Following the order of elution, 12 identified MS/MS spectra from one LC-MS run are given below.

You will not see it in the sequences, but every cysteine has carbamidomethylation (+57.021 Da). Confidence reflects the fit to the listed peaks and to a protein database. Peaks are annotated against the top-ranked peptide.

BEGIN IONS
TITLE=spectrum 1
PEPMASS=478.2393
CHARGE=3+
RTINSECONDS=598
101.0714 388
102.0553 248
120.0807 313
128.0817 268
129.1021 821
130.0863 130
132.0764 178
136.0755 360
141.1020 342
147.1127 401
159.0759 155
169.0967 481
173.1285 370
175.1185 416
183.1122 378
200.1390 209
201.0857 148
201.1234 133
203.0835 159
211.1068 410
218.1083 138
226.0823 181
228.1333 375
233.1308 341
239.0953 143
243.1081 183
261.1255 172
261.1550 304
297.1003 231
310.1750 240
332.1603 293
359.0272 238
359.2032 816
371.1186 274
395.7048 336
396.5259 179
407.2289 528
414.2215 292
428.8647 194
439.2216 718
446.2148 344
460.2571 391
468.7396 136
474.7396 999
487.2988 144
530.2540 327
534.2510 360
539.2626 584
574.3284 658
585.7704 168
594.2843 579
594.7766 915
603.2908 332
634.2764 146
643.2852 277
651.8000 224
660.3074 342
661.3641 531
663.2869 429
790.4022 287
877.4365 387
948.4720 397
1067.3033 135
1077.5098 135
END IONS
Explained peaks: y9 2+ (474.74), y11-NH3 2+ (594.78), y3 (359.20), y8 2+ (439.22), y5 (574.33), y10 2+ (539.26), y11-H2O 2+ (594.28), y1 (175.12), b2-NH3 (211.11), y9 (948.47), immonium Q (101.07), y8 (877.44), b2 (228.13), y12 2+ (660.31), y7 2+ (395.70), y11 2+ (603.29), y10-H2O 2+ (530.25), y7 (790.40), immonium E (102.06), y12-NH3 2+ (651.80), a2 (200.14), int. NQ (243.11), int. AS (159.08), int. EA (201.09), y4 (487.30), y10 (1077.51)
Candidates:
  LNQEASSESKPSR [secure]
Modified residues: none
Cleavages seen: 10 of 12
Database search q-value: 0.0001
Measured neutral mass: 1431.696 Da

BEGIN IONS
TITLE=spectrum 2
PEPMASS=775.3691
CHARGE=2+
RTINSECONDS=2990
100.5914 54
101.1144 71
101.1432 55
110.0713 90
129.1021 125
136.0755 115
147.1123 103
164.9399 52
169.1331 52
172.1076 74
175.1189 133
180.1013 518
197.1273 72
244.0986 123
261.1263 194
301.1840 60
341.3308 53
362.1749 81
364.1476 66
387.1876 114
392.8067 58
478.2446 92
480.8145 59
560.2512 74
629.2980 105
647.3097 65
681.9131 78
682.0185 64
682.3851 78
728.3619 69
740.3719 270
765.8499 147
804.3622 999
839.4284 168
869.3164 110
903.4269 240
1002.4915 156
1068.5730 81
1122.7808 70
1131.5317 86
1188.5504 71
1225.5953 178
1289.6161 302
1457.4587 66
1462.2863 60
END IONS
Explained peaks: y7 (804.36), y12 (1289.62), y7-CH4SO (740.37), y8 (903.43), b2 (261.13), y9 (1002.49), y1 (175.12), int. TGEV (387.19), b6-H2O (629.30), y4 (478.24), y10 (1131.53), b3 (362.17), b2-CH4SO (197.13), y11 (1188.55), b7-H2O (728.36), b6 (647.31)
Candidates:
  LM(ox)TGEVVPNDGM(ox)VR [secure]
Modified residues: oxidation on M2 and oxidation on M12
Cleavages seen: 8 of 13
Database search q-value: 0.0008
Measured neutral mass: 1548.724 Da

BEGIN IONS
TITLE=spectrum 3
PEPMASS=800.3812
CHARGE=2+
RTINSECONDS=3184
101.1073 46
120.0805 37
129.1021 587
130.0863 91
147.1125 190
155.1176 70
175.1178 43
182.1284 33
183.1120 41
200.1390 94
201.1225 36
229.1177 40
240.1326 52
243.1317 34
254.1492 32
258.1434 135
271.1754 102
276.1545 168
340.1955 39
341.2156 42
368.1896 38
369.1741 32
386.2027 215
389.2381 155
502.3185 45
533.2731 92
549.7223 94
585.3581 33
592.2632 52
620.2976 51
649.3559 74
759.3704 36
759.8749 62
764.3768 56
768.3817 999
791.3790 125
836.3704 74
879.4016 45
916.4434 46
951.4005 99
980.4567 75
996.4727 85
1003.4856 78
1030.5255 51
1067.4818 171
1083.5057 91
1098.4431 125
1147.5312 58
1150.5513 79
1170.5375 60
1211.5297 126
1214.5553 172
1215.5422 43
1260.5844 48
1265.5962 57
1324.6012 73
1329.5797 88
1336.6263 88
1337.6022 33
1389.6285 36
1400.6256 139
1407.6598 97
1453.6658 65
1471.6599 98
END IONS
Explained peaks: precursor-CH4SO 2+ (768.38), y1-H2O (129.10), b4 (386.20), y1 (147.11), y10 (1214.56), y9 (1067.48), y2 (276.15), y3 (389.24), y12 (1400.63), y2-H2O (258.14), b11 (1211.53), b10 (1098.44), precursor-H2O 2+ (791.38), b3 (271.18), b9 (951.40), y13 (1471.66), y13-CH4SO (1407.66), b2 (200.14), b10 2+ (549.72), b5 (533.27), y1-NH3 (130.09), y11 (1329.58), y12-CH4SO (1336.63), y10-CH4SO (1150.55), y9-CH4SO (1003.49), y8 (980.46), b8 (836.37), y5 (649.36), b12 (1324.60), b13 (1453.67), y6 (764.38), b6 (620.30), a1 (101.11), y7 (879.40), y4 (502.32), b2-NH3 (183.11), b4-H2O (368.19), immonium F (120.08), int. LE (243.13), y5-CH4SO (585.36), b2-H2O (182.13), b3-NH3 (254.15), b4-NH3 (369.17)
Candidates:
  KAADFSTDDM(ox)ILEK [secure]
Modified residues: oxidation on M10
Cleavages seen: 13 of 13
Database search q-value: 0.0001
Measured neutral mass: 1598.748 Da

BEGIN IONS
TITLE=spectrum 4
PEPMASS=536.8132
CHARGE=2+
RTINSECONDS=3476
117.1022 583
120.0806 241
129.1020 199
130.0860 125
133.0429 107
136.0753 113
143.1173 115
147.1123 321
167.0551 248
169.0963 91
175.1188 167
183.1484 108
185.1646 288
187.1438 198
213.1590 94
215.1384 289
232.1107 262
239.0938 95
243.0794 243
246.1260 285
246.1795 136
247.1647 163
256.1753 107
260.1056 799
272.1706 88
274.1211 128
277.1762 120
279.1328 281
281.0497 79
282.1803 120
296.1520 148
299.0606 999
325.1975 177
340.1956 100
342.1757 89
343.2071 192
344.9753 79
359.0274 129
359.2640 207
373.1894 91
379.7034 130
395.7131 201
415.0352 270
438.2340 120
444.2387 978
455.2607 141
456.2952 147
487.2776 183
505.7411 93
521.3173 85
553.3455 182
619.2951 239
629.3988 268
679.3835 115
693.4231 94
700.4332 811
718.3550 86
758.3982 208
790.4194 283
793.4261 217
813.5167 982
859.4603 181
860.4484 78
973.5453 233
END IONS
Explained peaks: y8 (813.52), y7 (700.43), b2 (260.11), y1 (147.11), y6 (629.40), a2 (232.11), y9 (973.55), y3 (359.26), y1-H2O (129.10), y9 2+ (487.28), y2 (246.18), y1-NH3 (130.09), immonium C(cam) (133.04), b3 (373.19), int. ANGV (342.18)
Candidates:
  VCLANGVIVK [secure]
Modified residues: only the fixed ones
Cleavages seen: 7 of 9
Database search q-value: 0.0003
Measured neutral mass: 1071.612 Da

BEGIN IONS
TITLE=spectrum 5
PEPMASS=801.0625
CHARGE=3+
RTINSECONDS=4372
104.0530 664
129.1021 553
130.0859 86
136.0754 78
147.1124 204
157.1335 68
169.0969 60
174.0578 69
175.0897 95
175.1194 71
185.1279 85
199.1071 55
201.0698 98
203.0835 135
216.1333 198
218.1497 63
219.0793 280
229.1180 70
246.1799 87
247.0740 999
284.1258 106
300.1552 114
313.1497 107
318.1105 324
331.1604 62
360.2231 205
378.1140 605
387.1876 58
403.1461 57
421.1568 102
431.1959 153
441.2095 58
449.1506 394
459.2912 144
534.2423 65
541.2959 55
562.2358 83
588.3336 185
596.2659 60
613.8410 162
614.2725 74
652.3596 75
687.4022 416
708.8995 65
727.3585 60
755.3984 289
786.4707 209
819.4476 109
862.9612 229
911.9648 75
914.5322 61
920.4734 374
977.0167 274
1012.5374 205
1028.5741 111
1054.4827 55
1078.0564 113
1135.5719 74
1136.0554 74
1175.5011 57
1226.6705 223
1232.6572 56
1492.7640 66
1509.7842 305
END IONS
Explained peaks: b2 (247.07), immonium M (104.05), b3 (378.11), y1-H2O (129.10), y6 (687.40), b4 (449.15), y17 2+ (920.47), int. DMA (318.11), y14 (1509.78), y14 2+ (755.40), a2 (219.08), y18 2+ (977.02), y16 2+ (862.96), y11 (1226.67), y7 (786.47), y3 (360.22), y19 2+ (1012.54), y1 (147.11), int. SK (216.13), y5 (588.33), y11 2+ (613.84), int. DMAI (431.20), y4 (459.29), int. MA (203.08), int. AID (300.16), y20 2+ (1078.06), y9 (1028.57), y15 2+ (819.45), int. PTN (313.15), int. PGE (284.13), a4 (421.16), int. MA-CO (175.09), y2 (246.18), y1-NH3 (130.09), int. AI (185.13), b5 (562.24), y17-NH3 2+ (911.96), y21 2+ (1135.57), int. ID (229.12), int. AI-CO (157.13), y14-NH3 (1492.76), a5 (534.24), int. DSK (331.16), y8 (914.53), int. PGEPTN (596.27), int. AIDS (387.19), int. PTNQ (441.21), b11 (1175.50), int. PT (199.11)
Candidates:
  MDMAIDSKPGEPTNQVVEVNVK [secure]
Modified residues: none
Cleavages seen: 18 of 21
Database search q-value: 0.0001
Measured neutral mass: 2400.166 Da

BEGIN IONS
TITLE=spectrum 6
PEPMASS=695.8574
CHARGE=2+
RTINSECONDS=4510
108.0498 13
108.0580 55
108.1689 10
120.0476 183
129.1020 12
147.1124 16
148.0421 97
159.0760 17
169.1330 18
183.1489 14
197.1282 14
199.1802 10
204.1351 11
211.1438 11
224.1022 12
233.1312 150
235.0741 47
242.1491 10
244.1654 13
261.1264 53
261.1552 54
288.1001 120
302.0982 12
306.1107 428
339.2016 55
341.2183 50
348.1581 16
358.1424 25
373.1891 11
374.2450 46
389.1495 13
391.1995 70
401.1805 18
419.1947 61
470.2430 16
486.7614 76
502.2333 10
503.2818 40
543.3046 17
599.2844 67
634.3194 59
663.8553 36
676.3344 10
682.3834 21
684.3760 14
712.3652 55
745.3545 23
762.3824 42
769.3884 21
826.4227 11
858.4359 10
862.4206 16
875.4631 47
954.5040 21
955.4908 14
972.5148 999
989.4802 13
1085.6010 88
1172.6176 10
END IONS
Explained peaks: y9 (972.51), b3 (306.11), int. M(ox)I-CO (233.13), b3-H2O (288.10), y10 (1085.60), y9 2+ (486.76), a4 (391.20), int. PLQME (599.28), b4 (419.19), y6 (634.32), int. PLQ (339.20), int. PLQMEL (712.37), y3 (261.16), int. M(ox)I (261.13), y8 (875.46), int. SM(ox) (235.07), y7 (762.38), y5 (503.28), precursor-CH4SO 2+ (663.86), y7-NH3 (745.35), y9-H2O (954.50), b4-H2O (401.18), y10 2+ (543.30), b2 (159.08), int. SM(ox)I (348.16), y1 (147.11), int. PLQM (470.24), y9-NH3 (955.49), int. IP-CO (183.15), int. QME (389.15), y1-H2O (129.10), int. LQM (373.19), y2 (204.14), int. IP (211.14), int. LQ (242.15), int. LQME (502.23), y8-NH3 (858.44)
Candidates:
  ASM(ox)IPLQMELGGK [secure]
Modified residues: oxidation on M3
Cleavages seen: 10 of 12
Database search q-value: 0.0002
Measured neutral mass: 1389.700 Da

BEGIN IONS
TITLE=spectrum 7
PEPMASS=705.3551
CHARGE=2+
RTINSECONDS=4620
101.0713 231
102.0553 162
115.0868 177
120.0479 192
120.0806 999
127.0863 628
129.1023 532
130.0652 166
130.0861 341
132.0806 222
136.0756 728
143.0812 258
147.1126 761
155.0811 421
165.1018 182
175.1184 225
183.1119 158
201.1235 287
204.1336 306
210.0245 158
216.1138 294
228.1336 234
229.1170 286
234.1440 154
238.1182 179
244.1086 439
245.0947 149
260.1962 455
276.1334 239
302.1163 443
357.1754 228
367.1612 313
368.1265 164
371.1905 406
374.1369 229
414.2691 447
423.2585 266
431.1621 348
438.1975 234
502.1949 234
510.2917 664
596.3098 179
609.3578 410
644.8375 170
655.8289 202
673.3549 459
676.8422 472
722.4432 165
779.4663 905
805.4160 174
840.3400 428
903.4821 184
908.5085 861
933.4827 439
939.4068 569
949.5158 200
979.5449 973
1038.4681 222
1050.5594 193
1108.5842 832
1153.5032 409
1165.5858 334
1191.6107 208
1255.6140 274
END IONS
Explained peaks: y9 (979.54), y7 (779.47), y8 (908.51), y10 (1108.58), y1 (147.11), immonium Y (136.08), y4 (510.29), a2 (127.09), y1-H2O (129.10), y12 2+ (676.84), precursor-CH4SO 2+ (673.35), y2 (260.20), b3 (302.12), b2 (155.08), y5 (609.36), int. AEGI (371.19), b4 (431.16), y1-NH3 (130.09), b4-CH4SO (367.16), y11 (1255.61), y3 (423.26), b5 (502.19), b5-CH4SO (438.20), int. PM(ox)E (374.14), b3-CH4SO (238.12), y12-CH4SO 2+ (644.84), y6 (722.44), immonium E (102.06), int. PM(ox) (245.09)
Candidates:
  GPM(ox)EAEGIVSYLK [secure]
Modified residues: oxidation on M3
Cleavages seen: 12 of 12
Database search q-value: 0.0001
Measured neutral mass: 1408.696 Da

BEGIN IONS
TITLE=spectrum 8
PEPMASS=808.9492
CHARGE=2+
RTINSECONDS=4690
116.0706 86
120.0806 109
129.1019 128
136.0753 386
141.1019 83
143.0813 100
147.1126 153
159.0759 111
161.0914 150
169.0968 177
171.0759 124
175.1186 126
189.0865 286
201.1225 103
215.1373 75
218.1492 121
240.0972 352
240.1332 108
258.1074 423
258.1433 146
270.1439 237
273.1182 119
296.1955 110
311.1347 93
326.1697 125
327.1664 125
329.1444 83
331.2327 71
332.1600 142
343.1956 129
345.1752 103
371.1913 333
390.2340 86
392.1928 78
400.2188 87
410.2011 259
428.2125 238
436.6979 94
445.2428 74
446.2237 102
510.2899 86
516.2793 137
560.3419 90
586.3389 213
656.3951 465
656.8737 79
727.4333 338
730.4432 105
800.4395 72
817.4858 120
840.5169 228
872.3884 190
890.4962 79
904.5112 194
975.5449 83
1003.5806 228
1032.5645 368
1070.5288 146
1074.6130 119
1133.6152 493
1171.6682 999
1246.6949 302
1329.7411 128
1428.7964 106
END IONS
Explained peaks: y11 (1171.67), y6 (656.40), immonium Y (136.08), y7 (727.43), b2 (189.09), b5-H2O (428.21), b3-H2O (270.14), y8 (840.52), y9 (1003.58), y11 2+ (586.34), int. PA (169.10), y1 (147.11), a2 (161.09), int. TVG (258.14), int. PAY (332.16), int. PAYIA (516.28), y13 (1329.74), y1-H2O (129.10), int. PEV (326.17), b4-H2O (327.17), b2-H2O (171.08), y2 (218.15), y10 (1074.61), int. GT (159.08), int. TVG-H2O (240.13), y14 (1428.80), y2-NH3 (201.12), b4 (345.18), b5 (446.22), int. PEVLA (510.29), int. PA-CO (141.10), int. PAYI (445.24), precursor-NH3 2+ (800.44), y3 (331.23)
Candidates:
  STVGTPAYIAPEVLAK [secure]
Modified residues: none
Cleavages seen: 12 of 15
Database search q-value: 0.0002
Measured neutral mass: 1615.884 Da

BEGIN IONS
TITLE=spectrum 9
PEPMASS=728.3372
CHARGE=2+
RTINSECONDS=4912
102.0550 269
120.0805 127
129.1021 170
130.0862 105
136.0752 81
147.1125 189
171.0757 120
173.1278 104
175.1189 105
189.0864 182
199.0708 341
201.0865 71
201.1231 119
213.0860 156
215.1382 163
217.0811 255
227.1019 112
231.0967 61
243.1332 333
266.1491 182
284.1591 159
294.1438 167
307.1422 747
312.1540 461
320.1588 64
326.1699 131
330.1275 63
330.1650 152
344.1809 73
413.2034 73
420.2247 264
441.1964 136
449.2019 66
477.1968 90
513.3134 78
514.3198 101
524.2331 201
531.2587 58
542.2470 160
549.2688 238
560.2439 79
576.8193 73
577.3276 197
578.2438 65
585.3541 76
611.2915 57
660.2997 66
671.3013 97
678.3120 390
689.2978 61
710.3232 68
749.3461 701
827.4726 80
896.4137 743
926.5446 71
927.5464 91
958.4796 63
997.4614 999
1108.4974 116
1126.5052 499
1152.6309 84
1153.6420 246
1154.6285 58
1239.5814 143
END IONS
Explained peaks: y8 (997.46), y2 (307.14), y7 (896.41), y6 (749.35), y9 (1126.51), b3-H2O (312.15), y5 (678.31), b2-H2O (199.07), int. LE (243.13), a1 (102.06), y3 (420.22), b2 (217.08), y4 (549.27), y1 (147.11), a2 (189.09), y1-H2O (129.10), int. LE-CO (215.14), b5-H2O (542.25), int. ET-H2O (213.09), b3 (330.17), y10 (1239.58), b4-H2O (441.20), int. LET-H2O (326.17), immonium F (120.08), int. SL (201.12), y9-H2O (1108.50), y1-NH3 (130.09), int. SL-CO (173.13), int. FAEE (477.20), int. LET (344.18), int. AE (201.09), y5-H2O (660.30), int. ETFA (449.20), int. TFA (320.16), int. AEE (330.13), int. ET (231.10), y4-H2O (531.26), y10-H2O 2+ (611.29)
Candidates:
  ESLETFAEEICK [secure]
Modified residues: only the fixed ones
Cleavages seen: 10 of 11
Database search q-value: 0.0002
Measured neutral mass: 1454.660 Da

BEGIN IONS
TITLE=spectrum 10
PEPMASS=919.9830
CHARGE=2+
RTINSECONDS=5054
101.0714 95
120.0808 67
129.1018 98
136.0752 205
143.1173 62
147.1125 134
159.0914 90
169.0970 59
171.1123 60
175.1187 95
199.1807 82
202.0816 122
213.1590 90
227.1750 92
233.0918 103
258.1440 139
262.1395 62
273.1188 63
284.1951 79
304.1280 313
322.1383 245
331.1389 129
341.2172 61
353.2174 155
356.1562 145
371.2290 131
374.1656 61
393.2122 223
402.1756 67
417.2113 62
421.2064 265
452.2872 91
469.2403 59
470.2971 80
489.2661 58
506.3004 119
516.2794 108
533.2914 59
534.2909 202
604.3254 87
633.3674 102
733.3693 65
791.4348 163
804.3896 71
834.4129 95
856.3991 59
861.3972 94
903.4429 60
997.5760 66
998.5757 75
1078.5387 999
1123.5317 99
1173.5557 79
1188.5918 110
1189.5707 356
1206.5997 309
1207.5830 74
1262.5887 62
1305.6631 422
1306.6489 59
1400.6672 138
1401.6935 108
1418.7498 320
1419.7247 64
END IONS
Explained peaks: y10 (1078.54), y12 (1305.66), y11-NH3 (1189.57), y13 (1418.75), b3-H2O (304.13), y11 (1206.60), b4 (421.21), b3 (322.14), a4 (393.21), immonium Y (136.08), b5 (534.29), int. SAV (258.14), y1 (147.11), int. SAVL (371.23), y11-H2O (1188.59), b5-H2O (516.28), b2-H2O (233.09), y1-H2O (129.10), y8 (834.41), immonium Q (101.07), int. VL (213.16), y6 (604.33), int. AVL (284.20), immonium F (120.08), y7 (733.37), int. AV-CO (143.12), int. LVQ (341.22), int. AV (171.11), y5 (533.29)
Candidates:
  YSAVLVQPFTEASLDAK [secure]
Modified residues: none
Cleavages seen: 10 of 16
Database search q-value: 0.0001
Measured neutral mass: 1837.951 Da

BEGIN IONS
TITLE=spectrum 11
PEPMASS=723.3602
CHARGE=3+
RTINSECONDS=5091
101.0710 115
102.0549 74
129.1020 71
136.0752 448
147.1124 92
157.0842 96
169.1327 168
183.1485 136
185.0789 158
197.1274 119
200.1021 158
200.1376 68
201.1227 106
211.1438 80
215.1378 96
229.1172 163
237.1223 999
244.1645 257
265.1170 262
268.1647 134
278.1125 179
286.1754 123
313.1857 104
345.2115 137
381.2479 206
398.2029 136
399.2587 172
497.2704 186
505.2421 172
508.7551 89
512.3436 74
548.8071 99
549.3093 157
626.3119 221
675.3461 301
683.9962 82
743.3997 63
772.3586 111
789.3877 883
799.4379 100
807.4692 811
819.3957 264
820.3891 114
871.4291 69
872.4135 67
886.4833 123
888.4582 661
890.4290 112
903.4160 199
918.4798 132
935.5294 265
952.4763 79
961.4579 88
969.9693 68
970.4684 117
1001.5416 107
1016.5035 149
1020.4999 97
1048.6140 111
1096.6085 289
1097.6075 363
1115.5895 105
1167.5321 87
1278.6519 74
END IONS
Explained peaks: a2 (237.12), y7 (789.39), y8 (888.46), immonium Y (136.08), y6 (675.35), b2 (265.12), y2 (244.16), int. PVSNVE (626.31), int. PVSNV (497.27), int. YN (278.11), y4 (505.24), int. PV-CO (169.13), int. VE (229.12), y3 (345.21), int. PVSN (398.20), int. PV (197.13), b8 (890.43), y7-NH3 (772.36), y9 (1001.54), int. VE-CO (201.12), y10 (1115.59), y1 (147.11), b10 (1167.53), y17 2+ (952.48), y11 (1278.65), immonium E (102.05), y1-H2O (129.10), y8-NH3 (871.43), b8-H2O (872.41)
Candidates:
  TYPVSNVEYNIVNGLCTPK [secure]
Modified residues: only the fixed ones
Cleavages seen: 11 of 18
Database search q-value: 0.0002
Measured neutral mass: 2167.059 Da
Probably mixed in: ALTLIQPPLPVER, charge 2, m/z 723.94; its peaks: b3 (286.18), b4 (399.26), b5 (512.34), y7 (807.47), y8 (935.53), y9 (1048.61)

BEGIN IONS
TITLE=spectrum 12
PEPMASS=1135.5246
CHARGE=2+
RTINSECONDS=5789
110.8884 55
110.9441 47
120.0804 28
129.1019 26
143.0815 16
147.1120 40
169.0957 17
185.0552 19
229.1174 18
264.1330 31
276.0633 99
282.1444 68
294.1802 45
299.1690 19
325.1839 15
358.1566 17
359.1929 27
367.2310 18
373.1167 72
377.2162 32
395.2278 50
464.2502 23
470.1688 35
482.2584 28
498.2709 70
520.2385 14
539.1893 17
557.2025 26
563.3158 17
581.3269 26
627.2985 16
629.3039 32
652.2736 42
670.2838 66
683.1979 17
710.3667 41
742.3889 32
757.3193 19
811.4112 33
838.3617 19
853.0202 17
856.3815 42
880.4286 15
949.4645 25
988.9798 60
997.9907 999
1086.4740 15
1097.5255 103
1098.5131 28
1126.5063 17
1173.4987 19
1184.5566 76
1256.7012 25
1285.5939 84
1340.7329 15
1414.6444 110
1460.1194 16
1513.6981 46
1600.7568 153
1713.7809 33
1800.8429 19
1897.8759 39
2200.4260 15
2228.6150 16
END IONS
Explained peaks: y18 2+ (997.99), y14 (1600.76), y12 (1414.64), y9 (1097.53), b2 (276.06), y11 (1285.59), y10 (1184.56), b3 (373.12), y4 (498.27), int. PPS (282.14), b6 (670.28), y18-H2O 2+ (988.98), int. PPSL (395.23), y13 (1513.70), y2 (294.18), b6-H2O (652.27), b8 (856.38), y1 (147.11), b4 (470.17), y5 (629.30), y6 (742.39), int. PPS-H2O (264.13), int. PPSLS (482.26), immonium F (120.08), int. PPSLSV (581.33), y1-H2O (129.10), b5 (557.20), y17 2+ (949.46), b7 (757.32), b8-H2O (838.36), y16 (1800.84), b11 (1173.50), int. VE (229.12), b5-H2O (539.19), precursor-H2O 2+ (1126.51), b10 (1086.47)
Candidates:
  CDPPSLSVETSPEELMGFFK [secure]
Modified residues: only the fixed ones
Cleavages seen: 15 of 19
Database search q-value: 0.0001
Measured neutral mass: 2269.035 Da

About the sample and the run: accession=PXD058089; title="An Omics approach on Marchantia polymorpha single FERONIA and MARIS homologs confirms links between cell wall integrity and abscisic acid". Sample source (organism): Marchantia polymorpha. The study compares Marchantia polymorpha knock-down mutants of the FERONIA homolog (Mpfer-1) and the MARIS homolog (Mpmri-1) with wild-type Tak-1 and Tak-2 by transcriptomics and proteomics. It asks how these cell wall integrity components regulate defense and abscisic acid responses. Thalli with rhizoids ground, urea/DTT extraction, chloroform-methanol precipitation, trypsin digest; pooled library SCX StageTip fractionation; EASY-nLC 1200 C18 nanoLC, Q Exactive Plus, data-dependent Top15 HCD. Recorded for this sample: run type: fraction series; material: thallus with rhizoids; pooled conditions: Tak-1, Tak-2, Mpfer-1, Mpmri-1; extract: strong cation exchange fractionation; fraction: SCX fraction 5. Proteolytic enzyme: trypsin. Instrument: Q Exactive Plus; fragmentation: HCD.